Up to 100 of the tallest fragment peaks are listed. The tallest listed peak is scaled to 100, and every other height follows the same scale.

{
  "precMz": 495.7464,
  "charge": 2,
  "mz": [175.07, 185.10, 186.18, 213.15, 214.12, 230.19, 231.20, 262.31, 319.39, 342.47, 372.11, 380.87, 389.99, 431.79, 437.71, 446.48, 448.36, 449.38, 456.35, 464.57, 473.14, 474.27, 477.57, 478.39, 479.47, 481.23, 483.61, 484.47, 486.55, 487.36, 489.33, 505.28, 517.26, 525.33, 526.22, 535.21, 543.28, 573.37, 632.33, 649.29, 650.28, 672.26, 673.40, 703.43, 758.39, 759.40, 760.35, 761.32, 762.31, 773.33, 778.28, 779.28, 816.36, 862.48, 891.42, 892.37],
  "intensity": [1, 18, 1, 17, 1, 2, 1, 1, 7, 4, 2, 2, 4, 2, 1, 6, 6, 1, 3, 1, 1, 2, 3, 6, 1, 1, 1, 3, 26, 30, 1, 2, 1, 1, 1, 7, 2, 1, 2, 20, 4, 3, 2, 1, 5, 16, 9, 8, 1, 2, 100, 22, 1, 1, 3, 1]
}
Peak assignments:
  319.39 y3 +GSR
  448.36 y4 +E
  535.21 y5 +S
  649.29 y6 +N
  778.28 y7 +E
  891.42 y8 +I
  446.48 y8++
  213.15 b2 +VI
  456.35 b4 +EN
  543.28 b5 +S
  672.26 b6 +E
  185.10 a2
  486.55 parent-H2O++
  449.38 y4 M+1
  650.28 y6 M+1
  673.40 b6 M+1
  779.28 y7 M+1
  892.37 y8 M+1
Candidates, best first:
- VIENSEGSR	high
Mods: none | Error: +0.5 ppm | Share of listed intensity explained: 66% | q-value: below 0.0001 | Residues whose order the peaks leave open: G7-R9

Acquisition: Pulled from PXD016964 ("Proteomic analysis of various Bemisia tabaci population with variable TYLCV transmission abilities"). The sample was obtained from Bemisia tabaci. Digested with trypsin. Note that the instrument was LTQ Orbitrap Velos. Low-resolution MS/MS; allow 0.5 m/z on fragment masses.